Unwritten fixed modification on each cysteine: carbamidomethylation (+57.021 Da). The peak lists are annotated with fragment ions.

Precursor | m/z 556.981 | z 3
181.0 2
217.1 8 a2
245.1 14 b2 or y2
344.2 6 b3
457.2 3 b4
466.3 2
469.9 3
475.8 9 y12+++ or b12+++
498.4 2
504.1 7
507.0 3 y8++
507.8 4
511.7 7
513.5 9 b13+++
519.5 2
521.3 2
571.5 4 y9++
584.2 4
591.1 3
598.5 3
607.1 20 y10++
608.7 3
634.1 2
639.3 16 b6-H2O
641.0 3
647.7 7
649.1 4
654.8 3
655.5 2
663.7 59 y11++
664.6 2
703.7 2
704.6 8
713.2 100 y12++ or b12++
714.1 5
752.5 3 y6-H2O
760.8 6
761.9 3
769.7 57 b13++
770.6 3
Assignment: DEVLAENKRLQQLL
Reliability: very strong, 99%
PTMs: none
Chemical formula: C72H125N21O24
Calculated mass: 1667.9206 Da
Explained intensity: 76%
Bond coverage: 5 of 13
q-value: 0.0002
From protein: Switch-activating protein 1 (sap1, P40847)
Species: Schizosaccharomyces pombe
Observed mass: 1667.921 Da
Order not shown by the fragments: D1-V3, N7-L13

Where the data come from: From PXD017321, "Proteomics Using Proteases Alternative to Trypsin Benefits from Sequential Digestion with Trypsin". The sample comes from Schizosaccharomyces pombe OY26. Sample details: strain: oy26; material: whole cell lysate; extract: in-gel digest with AspN. Protease for the digest: Asp-N. Spectra from LTQ Orbitrap Elite, fragmentation method CID. MS2 resolution: low (0.5 m/z tolerance).